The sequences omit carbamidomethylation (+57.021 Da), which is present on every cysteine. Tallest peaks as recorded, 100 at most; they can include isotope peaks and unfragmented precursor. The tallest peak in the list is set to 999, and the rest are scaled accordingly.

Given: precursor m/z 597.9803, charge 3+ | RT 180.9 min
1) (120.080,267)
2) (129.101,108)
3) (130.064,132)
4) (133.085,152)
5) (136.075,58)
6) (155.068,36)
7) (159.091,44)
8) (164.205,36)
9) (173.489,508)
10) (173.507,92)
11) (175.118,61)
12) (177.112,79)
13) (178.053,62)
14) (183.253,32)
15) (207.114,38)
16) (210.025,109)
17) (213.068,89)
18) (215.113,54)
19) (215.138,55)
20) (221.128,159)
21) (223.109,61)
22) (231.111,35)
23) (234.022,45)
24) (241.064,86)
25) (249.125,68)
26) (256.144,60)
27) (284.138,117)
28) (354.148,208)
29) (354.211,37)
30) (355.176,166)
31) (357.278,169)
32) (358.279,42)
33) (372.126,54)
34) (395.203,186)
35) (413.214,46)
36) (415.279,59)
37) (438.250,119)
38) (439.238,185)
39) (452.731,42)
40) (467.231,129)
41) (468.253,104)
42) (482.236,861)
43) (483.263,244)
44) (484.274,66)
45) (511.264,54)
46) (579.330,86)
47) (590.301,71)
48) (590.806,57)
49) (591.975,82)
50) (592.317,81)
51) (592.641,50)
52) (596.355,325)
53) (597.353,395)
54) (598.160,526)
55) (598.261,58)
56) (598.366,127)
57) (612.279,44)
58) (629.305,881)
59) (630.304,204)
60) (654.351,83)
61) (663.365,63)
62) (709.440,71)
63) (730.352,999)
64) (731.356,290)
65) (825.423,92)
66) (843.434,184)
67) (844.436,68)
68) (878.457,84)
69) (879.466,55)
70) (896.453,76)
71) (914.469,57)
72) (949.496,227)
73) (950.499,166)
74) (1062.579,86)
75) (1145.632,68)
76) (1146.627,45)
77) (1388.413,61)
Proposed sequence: AVLEMWLSYLQPWR
ID confidence: tentative, 60%
Measured neutral mass: 1790.919 Da
Fragment ions:
136.08: immonium Y
159.09: immonium W
175.12: y1+
591.98: prec-H2O+++
730.35: b6+
731.36: b6+ isotope
825.42: b7-H2O+
843.43: b7+
844.44: b7+ isotope
949.50: y7+
950.50: y7+ isotope
1062.58: y8+

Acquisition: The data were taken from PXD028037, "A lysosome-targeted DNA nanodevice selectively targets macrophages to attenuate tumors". The sample is from Mus musculus. Proteolysis was carried out with trypsin. Peptides were fragmented with HCD and the spectra were recorded on Orbitrap Fusion Lumos.